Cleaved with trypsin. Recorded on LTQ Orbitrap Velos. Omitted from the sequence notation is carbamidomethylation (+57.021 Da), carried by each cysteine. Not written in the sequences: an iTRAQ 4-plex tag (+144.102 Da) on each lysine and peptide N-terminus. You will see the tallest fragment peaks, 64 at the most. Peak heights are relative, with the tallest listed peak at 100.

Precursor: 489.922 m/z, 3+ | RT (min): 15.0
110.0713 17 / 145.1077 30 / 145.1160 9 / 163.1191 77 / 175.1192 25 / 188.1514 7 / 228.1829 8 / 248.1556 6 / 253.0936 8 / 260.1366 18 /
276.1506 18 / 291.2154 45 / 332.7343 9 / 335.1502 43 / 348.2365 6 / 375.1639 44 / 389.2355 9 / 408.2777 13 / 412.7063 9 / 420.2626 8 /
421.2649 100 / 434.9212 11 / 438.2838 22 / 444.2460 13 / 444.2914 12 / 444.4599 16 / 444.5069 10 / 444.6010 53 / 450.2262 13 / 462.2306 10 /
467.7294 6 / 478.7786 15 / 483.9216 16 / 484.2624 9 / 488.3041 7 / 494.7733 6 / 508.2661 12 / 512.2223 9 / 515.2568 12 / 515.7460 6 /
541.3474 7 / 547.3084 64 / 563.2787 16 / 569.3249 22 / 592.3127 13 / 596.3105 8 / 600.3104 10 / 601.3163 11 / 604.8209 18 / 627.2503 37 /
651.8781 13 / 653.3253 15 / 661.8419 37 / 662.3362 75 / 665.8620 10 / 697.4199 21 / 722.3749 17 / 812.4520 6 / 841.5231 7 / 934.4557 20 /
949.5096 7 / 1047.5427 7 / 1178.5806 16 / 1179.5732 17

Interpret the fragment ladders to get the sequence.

The precursor ion (m/z 489.922, charge 3+) has a neutral mass of 1466.744 Da.

From a start of water plus a proton (19.018), the y ions read from the C-terminal end:
y1 291.2154: +272.1976 = K(+144.10)
y2 438.2838: +147.0684 = F
y3 569.3249: +131.0411 = M
y4 841.5231: +272.1982 = K(+144.10)
Gap between the last y ion and the whole peptide (MH+): 626.23 = unidentified residues

b-ion series, N-terminus onward, starting at 1.007 (a proton):
b1 260.1366: +259.1293 = D with the terminal +144.10
b2 375.1639: +115.0273 = D
b3 512.2223: +137.0584 = H
b4 627.2503: +115.0280 = D

The peptide in the match is DDHDKMFK, at 1466.755 Da by calculation.

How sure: 99%
Assignments: 110.0713 [imm(H)]; 145.1077 [intact tag]; 260.1366 [b1]; 291.2154 [y1]; 375.1639 [b2]; 421.2649 [y4(2+)]; 438.2838 [y2]; 450.2262 [b5(2+)]; 478.7786 [y5(2+)]; 483.9216 [p-18(3+)]; 512.2223 [b3]; 515.7460 [b6(2+)]; 547.3084 [y6(2+)]; 569.3249 [y3]; 596.3105 [y7-17(2+)]; 604.8209 [y7(2+)]; 627.2503 [b4]; 841.5231 [y4]